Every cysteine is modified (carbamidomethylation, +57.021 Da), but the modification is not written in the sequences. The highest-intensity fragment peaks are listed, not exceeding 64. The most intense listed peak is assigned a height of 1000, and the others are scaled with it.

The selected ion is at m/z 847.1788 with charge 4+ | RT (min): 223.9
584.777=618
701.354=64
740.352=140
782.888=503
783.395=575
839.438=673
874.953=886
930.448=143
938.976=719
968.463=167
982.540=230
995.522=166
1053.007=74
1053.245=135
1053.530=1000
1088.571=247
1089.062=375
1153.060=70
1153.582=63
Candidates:
1. DLPADKQAEIEADIQALYAERPALAMVNSDK: 90%
PTMs: none
Chemical formula: C146H237N39O51S
Monoisotopic mass: 3384.6871 Da
Mass error: -0.3 ppm
Intensity explained: 62%
Bond coverage: 9 of 30
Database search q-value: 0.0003
Measured neutral mass: 3384.686 Da
Order not shown by the fragments: D1-A8, A12-D13, A16-L17, A19-K31
Fragment matches:
* 701.354 = y(13)^2
* 782.888 = y(14)^2
* 783.395 = y(14)^2 13C
* 839.438 = b(8)
* 874.953 = y(16)^2
* 930.448 = y(9)-H2O
* 938.976 = y(17)^2
* 968.463 = b(9)
* 995.522 = y(18)^2
* 1088.571 = y(20)^2
* 1153.060 = y(21)^2

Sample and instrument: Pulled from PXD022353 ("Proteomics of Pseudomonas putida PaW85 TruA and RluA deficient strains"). The biological material was derived from Pseudomonas putida KT2440. Digestion enzyme: trypsin. These spectra were measured on LTQ Orbitrap XL.